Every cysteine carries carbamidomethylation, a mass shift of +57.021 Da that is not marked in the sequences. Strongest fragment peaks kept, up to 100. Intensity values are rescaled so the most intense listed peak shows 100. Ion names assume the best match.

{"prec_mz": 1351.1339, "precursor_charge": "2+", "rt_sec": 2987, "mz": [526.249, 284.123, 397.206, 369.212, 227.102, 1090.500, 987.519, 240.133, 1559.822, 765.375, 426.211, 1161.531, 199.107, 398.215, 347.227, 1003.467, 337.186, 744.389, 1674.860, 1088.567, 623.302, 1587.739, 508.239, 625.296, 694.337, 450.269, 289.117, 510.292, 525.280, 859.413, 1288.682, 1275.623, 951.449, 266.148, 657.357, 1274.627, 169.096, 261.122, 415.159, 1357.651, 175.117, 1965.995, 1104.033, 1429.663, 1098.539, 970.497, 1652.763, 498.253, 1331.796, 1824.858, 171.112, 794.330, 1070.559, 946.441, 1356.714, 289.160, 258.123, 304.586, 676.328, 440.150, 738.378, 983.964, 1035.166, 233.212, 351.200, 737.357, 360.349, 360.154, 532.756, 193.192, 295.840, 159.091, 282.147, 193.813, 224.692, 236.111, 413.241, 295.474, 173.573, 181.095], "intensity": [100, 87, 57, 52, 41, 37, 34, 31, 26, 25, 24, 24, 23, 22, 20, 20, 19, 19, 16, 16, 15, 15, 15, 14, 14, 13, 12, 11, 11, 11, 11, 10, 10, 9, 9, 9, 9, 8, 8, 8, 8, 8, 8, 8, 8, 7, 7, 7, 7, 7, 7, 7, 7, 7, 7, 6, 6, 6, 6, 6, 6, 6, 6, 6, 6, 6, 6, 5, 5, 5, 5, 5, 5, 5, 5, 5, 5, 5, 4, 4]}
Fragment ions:
immonium W 159.091
internal PA 169.096
internal GL 171.112
a2 199.107
b2 227.102
internal PAA 240.133
internal AW 258.123
b3 284.123
y3 347.227
a4 369.212
b4 397.206
internal PAAW 426.211
a5 498.253
b5-H2O 508.239
y4 510.292
internal PAAWV 525.280
b5 526.249
b6 623.302
y5 657.357
b7-H2O 676.328
b7 694.337
y6 744.389
b8 765.375
y7 859.413
y8 946.441
b9 951.449
y9 1003.467
y10 1090.500
y11 1161.531
y12 1274.627
y12 isotope 1275.623
y13-CH4SO 1357.651
y15-CH4SO 1587.739
Top hit: (+26.02)-AEGLEPAAWVTEM(+15.99)LASGSDSFYTVK (90%)
Modified residues: an acetaldehyde adduct on the N-terminus and oxidation on M13
Calculated monoisotopic mass: 2700.2629 Da
Error: -3.6 ppm
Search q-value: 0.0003
Protein match: 3-hydroxyacyl-CoA dehydrogenase, NAD-binding (Fjoh_4753, A5FAL7)
Residues: 418-442
Taxon: Flavobacterium johnsoniae
Order not fixed by the main ion series: A1-E2, V10-M13, T23-K25

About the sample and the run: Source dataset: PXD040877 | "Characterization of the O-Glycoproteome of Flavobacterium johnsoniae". The analysed material came from Flavobacterium johnsoniae UW101. Sample details: strain: UW101; material: soluble fraction; extract: SDS-PAGE gel bands, trypsin digest. Digestion of the proteins employed trypsin. The mass spectrometer was Orbitrap Fusion Lumos.